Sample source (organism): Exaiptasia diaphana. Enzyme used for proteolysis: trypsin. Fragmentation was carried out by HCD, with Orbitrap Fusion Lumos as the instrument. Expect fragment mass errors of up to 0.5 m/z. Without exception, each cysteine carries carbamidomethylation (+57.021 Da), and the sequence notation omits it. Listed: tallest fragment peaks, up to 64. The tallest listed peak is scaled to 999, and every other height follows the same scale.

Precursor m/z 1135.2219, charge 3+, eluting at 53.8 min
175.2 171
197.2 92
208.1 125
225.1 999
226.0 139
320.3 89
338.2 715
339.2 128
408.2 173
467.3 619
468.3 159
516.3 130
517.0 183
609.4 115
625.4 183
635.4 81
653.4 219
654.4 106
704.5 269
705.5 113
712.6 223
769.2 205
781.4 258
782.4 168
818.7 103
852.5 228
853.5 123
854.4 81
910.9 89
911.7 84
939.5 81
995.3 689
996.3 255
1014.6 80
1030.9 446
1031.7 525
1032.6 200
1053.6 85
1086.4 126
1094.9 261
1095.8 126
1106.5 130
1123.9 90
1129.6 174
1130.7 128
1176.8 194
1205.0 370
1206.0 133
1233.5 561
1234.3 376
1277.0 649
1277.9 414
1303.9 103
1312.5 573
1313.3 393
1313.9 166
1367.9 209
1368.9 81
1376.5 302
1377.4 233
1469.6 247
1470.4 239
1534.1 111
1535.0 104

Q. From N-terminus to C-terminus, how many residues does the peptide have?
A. 32 residues long.

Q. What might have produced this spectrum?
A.
  SHLEWQASGGYQAPANAVLGGYDNGRPVYVAR (near certain, 99%)

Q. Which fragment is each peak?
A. y1 at 175.2 | a2 at 197.2 | b2 at 225.1 | b3-18 at 320.3 | b3 at 338.2 | b4 at 467.3 | b4 isotope at 468.3 | y9^2+ at 516.3 | b5-18 at 635.4 | b5 at 653.4 | b5 isotope at 654.4 | y6 at 704.5 | y6 isotope at 705.5 | y13^2+ at 712.6 | y14^2+ at 769.2 | b6 at 781.4 | b6 isotope at 782.4 | y15^2+ at 818.7 | b7 at 852.5 | b7 isotope at 853.5 | y17^2+ at 910.9 | b8 at 939.5 | y19^2+ at 995.3 | y20^2+ at 1030.9 | y9 at 1031.7 | y9 isotope at 1032.6 | b10 at 1053.6 | y21^2+ at 1094.9 | y31^3+ at 1106.5 | y23^2+ at 1205.0 | y24^2+ at 1233.5 | y25^2+ at 1277.0 | y26^2+ at 1312.5 | y27^2+ at 1376.5 | y28^2+ at 1469.6 | y29^2+ at 1534.1

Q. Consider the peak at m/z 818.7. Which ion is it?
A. Peak m/z 818.7 -> y15^2+: the last 15 residues (VLGGYDNGRPVYVAR), charge 2+.

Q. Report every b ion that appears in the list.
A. b2, b3, b4, b5, b6, b7, b8 and b10.